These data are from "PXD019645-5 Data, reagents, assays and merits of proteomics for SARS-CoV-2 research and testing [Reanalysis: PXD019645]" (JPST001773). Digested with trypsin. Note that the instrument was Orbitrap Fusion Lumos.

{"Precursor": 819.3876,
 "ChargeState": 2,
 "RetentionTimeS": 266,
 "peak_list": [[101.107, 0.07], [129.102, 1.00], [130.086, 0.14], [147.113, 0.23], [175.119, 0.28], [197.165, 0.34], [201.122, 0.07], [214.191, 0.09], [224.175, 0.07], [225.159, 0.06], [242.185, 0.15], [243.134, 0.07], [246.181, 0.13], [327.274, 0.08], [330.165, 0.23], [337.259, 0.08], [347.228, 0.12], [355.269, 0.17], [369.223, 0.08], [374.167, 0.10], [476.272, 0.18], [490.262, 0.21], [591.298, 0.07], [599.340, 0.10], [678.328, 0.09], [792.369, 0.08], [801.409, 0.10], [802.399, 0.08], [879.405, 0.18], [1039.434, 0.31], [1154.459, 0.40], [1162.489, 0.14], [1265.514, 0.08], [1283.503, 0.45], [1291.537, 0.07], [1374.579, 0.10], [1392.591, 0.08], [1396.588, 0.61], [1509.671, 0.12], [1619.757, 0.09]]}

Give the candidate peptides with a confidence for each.
1. KIIEDC(cam)SNSDETVK: near certain, 99%

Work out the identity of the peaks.
y1 = 147.113, y2 = 246.181, y3 = 347.228, y4 = 476.272, y5 = 591.298, y6 = 678.328, y7 = 792.369, y8 = 879.405, y9 = 1039.434, y10 = 1154.459, y11 = 1283.503, y12 = 1396.588, y13 = 1509.671, b2 = 242.185, b3 = 355.269, b5 = 599.340, b11 = 1291.537, b12 = 1392.591, y1-H2O = 129.102, y1-NH3 = 130.086, b2-H2O = 224.175, b2-NH3 = 225.159, b3-H2O = 337.259, b12-H2O = 1374.579, a1 = 101.107, a2 = 214.191, a3 = 327.274, int TV = 201.122, int IE = 243.134, int ETV = 330.165

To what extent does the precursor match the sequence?
A theoretical m/z of 819.3880 puts the error at -0.5 ppm.

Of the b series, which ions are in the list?
b2, b3, b5, b11 and b12.

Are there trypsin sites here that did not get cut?
The number of missed sites is 1: after K1.

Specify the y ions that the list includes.
y1, y2, y3, y4, y5, y6, y7, y8, y9, y10, y11, y12 and y13.